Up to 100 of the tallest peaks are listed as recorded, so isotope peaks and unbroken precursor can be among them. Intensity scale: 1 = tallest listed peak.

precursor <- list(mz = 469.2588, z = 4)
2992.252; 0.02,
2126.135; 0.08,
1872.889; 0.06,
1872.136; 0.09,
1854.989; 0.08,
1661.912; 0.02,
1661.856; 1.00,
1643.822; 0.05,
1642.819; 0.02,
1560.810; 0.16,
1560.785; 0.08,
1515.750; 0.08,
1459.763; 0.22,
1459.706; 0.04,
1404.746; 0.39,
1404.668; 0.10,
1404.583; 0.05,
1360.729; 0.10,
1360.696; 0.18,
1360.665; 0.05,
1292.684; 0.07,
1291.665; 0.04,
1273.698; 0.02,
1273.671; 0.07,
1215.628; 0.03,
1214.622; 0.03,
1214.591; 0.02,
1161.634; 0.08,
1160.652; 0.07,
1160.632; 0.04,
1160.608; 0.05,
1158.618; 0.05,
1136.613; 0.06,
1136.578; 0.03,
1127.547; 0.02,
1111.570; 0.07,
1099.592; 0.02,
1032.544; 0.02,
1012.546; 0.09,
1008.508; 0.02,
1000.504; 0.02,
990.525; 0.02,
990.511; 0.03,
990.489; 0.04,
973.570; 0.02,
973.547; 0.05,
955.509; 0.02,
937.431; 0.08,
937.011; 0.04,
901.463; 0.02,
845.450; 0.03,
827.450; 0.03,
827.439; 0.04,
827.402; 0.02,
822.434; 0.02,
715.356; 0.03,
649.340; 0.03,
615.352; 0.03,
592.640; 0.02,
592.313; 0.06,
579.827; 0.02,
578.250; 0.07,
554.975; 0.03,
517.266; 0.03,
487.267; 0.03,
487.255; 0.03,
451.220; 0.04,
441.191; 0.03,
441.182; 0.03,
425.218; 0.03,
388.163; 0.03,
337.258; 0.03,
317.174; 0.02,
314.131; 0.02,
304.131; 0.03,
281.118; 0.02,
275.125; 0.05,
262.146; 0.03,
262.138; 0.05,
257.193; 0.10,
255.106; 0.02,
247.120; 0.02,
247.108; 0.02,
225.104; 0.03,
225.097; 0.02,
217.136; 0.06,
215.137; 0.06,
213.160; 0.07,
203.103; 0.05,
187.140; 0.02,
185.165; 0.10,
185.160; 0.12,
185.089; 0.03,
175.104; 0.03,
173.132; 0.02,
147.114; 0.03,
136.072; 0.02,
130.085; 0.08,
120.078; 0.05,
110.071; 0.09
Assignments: 147.11: y1 +K | 262.14: y2 +D | 973.55: y8 | 487.27: y8++ | 1136.58: y9 +Y | 1273.67: y10 +H | 425.22: y10+++ | 1360.70: y11 +S | 1459.76: y12 +V | 487.26: y12+++ | 1560.81: y13 +T | 1661.86: y14 +T | 592.31: y15+++ +I | 213.16: b2 +VI | 901.46: b8 | 130.09: y1-NH3 | 955.51: y8-H2O | 1643.82: y14-H2O | 822.43: y14-H2O++ | 1111.57: b10-H2O | 185.17: a2 | 175.10: TT-CO internal | 185.09: TT-H2O internal | 203.10: TT internal | 215.14: IT internal | 225.10: SH internal | 388.16: SHY internal | 110.07: H immonium | 592.64: y15+++ M+1
Possible identities:
1. VITTVSHYLDREVVDK | near certain
Chemical formula: C83H136N22O27
Explained intensity: 45%
Measured neutral mass: 1873.006 Da
Residues the ladder does not order: L9-V14

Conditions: Taxonomy: Homo sapiens. HLA-DQ-bound peptides were purified with an HLA-DQ-specific antibody from 16 HLA-homozygous B lymphoblastoid cell lines covering 14 frequent HLA-DQ molecules. The data were used to train and evaluate a peptide presentation predictor and to test whether trans-only HLA-DQ alpha/beta variants contribute to the HLA-DQ immunopeptidome. Each cell line's eluate was fractionated by reversed-phase HPLC, and each fraction was run separately. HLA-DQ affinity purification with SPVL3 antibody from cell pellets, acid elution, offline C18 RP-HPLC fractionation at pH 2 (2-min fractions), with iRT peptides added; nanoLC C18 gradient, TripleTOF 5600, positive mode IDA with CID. Sample conditions: run type: fraction series; strain: IHW09061; material: HLA-homozygous B lymphoblastoid cells; medium: RPMI with 15% fetal bovine serum and sodium pyruvate; extract: HLA-DQ-bound peptides (SPVL3 antibody affinity eluate); fraction: RP-HPLC fraction 21. Digestion enzyme: none used. Instrument: TripleTOF 5600.